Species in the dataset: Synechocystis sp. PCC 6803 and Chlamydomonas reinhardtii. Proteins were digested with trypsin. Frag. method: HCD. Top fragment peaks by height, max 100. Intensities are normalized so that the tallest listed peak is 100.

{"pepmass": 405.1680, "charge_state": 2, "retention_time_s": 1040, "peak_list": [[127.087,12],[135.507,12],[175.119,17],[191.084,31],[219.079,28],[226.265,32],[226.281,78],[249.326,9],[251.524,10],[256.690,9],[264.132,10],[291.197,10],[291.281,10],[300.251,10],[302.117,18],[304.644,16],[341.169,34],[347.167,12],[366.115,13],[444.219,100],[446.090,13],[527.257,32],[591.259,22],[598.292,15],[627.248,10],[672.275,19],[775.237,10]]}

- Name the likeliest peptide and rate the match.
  {"M[Oxidation]AM[Oxidation]PGDR": "99%"}

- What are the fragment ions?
  175.119 → y1
191.084 → a2
219.079 → b2
302.117 → b3-64
347.167 → y3
366.115 → b3
444.219 → y4
527.257 → y5-64
591.259 → y5
598.292 → y6-64

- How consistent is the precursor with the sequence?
  The deviation from the calculated m/z of 405.1677 is +0.8 ppm.

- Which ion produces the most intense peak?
  m/z 444.219 is assigned as y4, that is, the last 4 residues (PGDR), charge 1+.

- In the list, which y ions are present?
  y1, y3, y4 and y5.